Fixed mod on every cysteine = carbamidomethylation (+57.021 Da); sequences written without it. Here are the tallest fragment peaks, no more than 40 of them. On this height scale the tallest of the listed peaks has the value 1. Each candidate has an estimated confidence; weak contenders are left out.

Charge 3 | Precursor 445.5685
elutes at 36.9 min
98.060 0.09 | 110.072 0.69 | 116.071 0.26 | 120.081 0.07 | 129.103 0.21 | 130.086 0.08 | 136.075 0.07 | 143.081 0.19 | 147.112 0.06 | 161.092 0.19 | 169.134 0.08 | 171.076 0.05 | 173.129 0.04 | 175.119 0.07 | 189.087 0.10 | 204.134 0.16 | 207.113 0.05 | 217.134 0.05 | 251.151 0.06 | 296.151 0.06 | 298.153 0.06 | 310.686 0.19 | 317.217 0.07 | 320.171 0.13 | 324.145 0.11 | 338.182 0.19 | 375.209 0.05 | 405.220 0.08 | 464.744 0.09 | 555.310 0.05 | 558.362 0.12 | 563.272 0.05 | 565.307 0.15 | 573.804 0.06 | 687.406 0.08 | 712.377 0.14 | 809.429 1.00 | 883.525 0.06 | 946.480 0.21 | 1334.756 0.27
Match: STSLHPFNIYR (99%)
Mods: none | Monoisotopic mass: 1333.6779 Da | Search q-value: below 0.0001 | Protein: Anthranilate synthase (SMACR_08688, A0A8S8ZG58) | Residues: 273-283 | Order taken from the database: S1-T2, S3-L4, N8-I9
Assignments:
175.119: y1 +R
338.182: y2 +Y
565.307: y4 +NI
712.377: y5 +F
809.429: y6 +P
405.220: y6^2
946.480: y7 +H
573.804: y9^2 +SL
189.087: b2 +ST
320.171: y2-18
171.076: b2-18
161.092: a2
251.151: internal-LH
110.072: imm. H
120.081: imm. F
136.075: imm. Y
Likely also present: HWKPVELGALGK, charge 3, m/z 445.59; its peaks: y1 147.112, y2 204.134, y3 317.217, b2 324.145, y6 558.362, y7 687.406, y9 883.525

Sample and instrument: Sample source (organism): Sordaria macrospora. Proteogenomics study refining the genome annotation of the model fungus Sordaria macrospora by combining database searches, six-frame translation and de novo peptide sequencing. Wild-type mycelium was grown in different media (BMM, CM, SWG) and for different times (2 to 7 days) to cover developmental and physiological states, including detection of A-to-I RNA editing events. Sample details: strain: R19027 (wild type); genotype: wild type; genome: PRJNA391581; material: mycelium; time: 7 days; medium: BMM liquid medium; method: trypsin digestion, pH 8. Digested with trypsin.